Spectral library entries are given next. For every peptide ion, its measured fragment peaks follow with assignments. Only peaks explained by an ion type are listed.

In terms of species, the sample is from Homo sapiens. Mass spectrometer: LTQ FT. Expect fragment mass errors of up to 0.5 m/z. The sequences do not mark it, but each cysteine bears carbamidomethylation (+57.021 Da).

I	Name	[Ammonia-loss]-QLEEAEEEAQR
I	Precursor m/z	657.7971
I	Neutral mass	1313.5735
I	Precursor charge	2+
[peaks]
374.35,8[y3] 455.34,12[a4] 483.25,6[b4] 503.48,10[y4] 526.37,7[a5] 632.33,23[y5] 649.08,100[parent-H2O^2] 761.29,10[y6]
832.35,19[y7] 941.49,11[b8] 961.46,9[y8] 1090.49,12[y9]
Confidence: 0.99

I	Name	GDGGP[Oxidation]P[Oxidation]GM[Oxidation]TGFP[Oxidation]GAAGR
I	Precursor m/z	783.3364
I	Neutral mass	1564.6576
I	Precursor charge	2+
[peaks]
303.18,7[y3] 544.32,82[y6] 545.32,12[y6 iso1] 640.37,59[y13^2] 691.42,12[y7] 697.23,17[y15^2] 717.37,8[b8] 748.34,29[y8]
749.48,10[y8 iso1] 774.33,100[parent-H2O^2] 849.58,12[y9] 1004.38,22[b11-H2O] 1022.32,15[b11]
Confidence: 0.99